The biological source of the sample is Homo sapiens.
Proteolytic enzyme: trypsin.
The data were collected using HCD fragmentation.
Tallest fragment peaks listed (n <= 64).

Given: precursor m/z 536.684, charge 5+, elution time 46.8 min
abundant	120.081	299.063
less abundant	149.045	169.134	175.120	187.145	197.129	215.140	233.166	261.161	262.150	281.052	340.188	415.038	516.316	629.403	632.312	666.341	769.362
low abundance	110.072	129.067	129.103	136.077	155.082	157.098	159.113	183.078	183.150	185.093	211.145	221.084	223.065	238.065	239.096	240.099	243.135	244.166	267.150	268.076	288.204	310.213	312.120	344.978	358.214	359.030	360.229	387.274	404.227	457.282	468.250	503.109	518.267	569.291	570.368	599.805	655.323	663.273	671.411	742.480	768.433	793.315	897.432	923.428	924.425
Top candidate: FLVPLEQSPVLEQSTLQHNNQTR with an M+1 precursor
Confidence in the match: 0.75
Other contenders: FLVPLEQ(deam)SPVLEQSTLQHNNQTR (0.05); FLVPLEQSPVLEQ(deam)STLQHNNQTR (0.05)
Source protein: DNA-(apurinic or apyrimidinic site) endonuclease 2 (APEX2, Q9UBZ4); Residues: 342-364
Peak assignments under the best match:
H immonium 110.072
F immonium 120.081
y1 175.120
a2 233.166
b2 261.161
internal-LVP 310.213
internal-PLE 340.188
b3 360.229
y3 404.227
b4 457.282
internal-PLEQ 468.250
y4 518.267
b5 570.368
y10++ 599.805
y5 632.312
y11-NH3++ 655.323
y7 897.432